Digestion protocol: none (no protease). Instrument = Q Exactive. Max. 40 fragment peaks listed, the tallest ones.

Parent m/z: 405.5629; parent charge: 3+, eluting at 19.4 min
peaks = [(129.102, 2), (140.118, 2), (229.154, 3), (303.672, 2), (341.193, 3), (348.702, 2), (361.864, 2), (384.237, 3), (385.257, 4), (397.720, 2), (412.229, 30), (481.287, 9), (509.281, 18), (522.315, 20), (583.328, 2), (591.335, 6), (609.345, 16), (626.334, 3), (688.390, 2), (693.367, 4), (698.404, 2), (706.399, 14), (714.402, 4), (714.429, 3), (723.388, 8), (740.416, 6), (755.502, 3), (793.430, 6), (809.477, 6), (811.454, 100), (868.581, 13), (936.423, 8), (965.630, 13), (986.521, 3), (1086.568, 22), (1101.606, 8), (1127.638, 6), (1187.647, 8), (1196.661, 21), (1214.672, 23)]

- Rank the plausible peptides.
  SPRAPPSHRPL (prob. 99%)

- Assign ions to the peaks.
  m/z 229.154: y2
m/z 303.672: b6++
m/z 341.193: b3
m/z 384.237: a4
m/z 385.257: y3
m/z 412.229: b4
m/z 481.287: a5
m/z 509.281: b5
m/z 522.315: y4
m/z 591.335: y5-H2O
m/z 609.345: y5
m/z 688.390: y6-H2O
m/z 693.367: b7
m/z 706.399: y6
m/z 986.521: b9
m/z 1127.638: y10
m/z 1214.672: parent

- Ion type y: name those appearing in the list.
  y2, y3, y4, y5, y6 and y10.

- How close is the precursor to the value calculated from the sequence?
  By calculation the m/z is 405.5633, which means an error of -0.9 ppm.

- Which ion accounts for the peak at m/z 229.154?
  Identity of m/z 229.154: y2 - the last 2 residues (PL), charge 1+.